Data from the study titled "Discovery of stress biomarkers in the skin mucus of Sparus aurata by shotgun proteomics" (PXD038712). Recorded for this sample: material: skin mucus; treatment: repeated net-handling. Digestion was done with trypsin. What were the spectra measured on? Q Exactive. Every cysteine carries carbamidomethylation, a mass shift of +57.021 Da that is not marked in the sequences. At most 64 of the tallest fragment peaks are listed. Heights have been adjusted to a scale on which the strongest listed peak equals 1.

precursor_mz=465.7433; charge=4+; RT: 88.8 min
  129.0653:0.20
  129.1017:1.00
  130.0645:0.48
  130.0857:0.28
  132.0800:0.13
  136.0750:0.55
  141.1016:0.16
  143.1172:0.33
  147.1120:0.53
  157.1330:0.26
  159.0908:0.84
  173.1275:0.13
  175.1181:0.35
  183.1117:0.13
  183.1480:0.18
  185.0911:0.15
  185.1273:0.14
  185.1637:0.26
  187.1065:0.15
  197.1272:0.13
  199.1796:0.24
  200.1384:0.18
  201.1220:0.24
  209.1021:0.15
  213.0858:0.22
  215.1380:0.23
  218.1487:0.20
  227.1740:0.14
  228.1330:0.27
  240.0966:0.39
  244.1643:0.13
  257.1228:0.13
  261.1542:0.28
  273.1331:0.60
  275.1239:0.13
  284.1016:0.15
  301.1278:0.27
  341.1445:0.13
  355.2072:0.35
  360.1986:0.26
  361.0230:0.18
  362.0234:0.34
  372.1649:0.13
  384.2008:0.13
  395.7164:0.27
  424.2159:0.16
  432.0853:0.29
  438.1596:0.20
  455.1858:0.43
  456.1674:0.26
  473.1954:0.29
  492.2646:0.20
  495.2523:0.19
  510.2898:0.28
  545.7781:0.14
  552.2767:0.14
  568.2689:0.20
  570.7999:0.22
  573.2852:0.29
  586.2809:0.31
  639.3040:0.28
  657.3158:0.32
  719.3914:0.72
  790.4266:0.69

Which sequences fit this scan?
QQTDIAINWAGGLHHAK
Assignment confidence: 0.99

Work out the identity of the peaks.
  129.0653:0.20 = int(AG)
  129.1017:1.00 = y1-H2O
  130.0645:0.48 = n/a
  130.0857:0.28 = y1-NH3
  132.0800:0.13 = n/a
  136.0750:0.55 = n/a
  141.1016:0.16 = n/a
  143.1172:0.33 = n/a
  147.1120:0.53 = y1
  157.1330:0.26 = int(IA-CO)
  159.0908:0.84 = Imm-W
  173.1275:0.13 = n/a
  175.1181:0.35 = n/a
  183.1117:0.13 = n/a
  183.1480:0.18 = n/a
  185.0911:0.15 = n/a
  185.1273:0.14 = int(IA)
  185.1637:0.26 = n/a
  187.1065:0.15 = n/a
  197.1272:0.13 = n/a
  199.1796:0.24 = n/a
  200.1384:0.18 = y2-H2O
  201.1220:0.24 = y2-NH3
  209.1021:0.15 = int(HA)
  213.0858:0.22 = n/a
  215.1380:0.23 = n/a
  218.1487:0.20 = y2
  227.1740:0.14 = n/a
  228.1330:0.27 = int(IN)
  240.0966:0.39 = b2-NH3
  244.1643:0.13 = n/a
  257.1228:0.13 = b2
  261.1542:0.28 = n/a
  273.1331:0.60 = int(NW-CO)
  275.1239:0.13 = int(HH)
  284.1016:0.15 = n/a
  301.1278:0.27 = int(NW)
  341.1445:0.13 = b3-NH3
  355.2072:0.35 = y3
  360.1986:0.26 = y7++
  361.0230:0.18 = n/a
  362.0234:0.34 = n/a
  372.1649:0.13 = int(NWA)
  384.2008:0.13 = n/a
  395.7164:0.27 = y8++
  424.2159:0.16 = n/a
  432.0853:0.29 = n/a
  438.1596:0.20 = n/a
  455.1858:0.43 = b4-H2O
  456.1674:0.26 = b4-NH3
  473.1954:0.29 = b4
  492.2646:0.20 = y4
  495.2523:0.19 = n/a
  510.2898:0.28 = n/a
  545.7781:0.14 = y10++
  552.2767:0.14 = n/a
  568.2689:0.20 = b5-H2O
  570.7999:0.22 = n/a
  573.2852:0.29 = n/a
  586.2809:0.31 = b5
  639.3040:0.28 = b6-H2O
  657.3158:0.32 = b6
  719.3914:0.72 = y7
  790.4266:0.69 = y8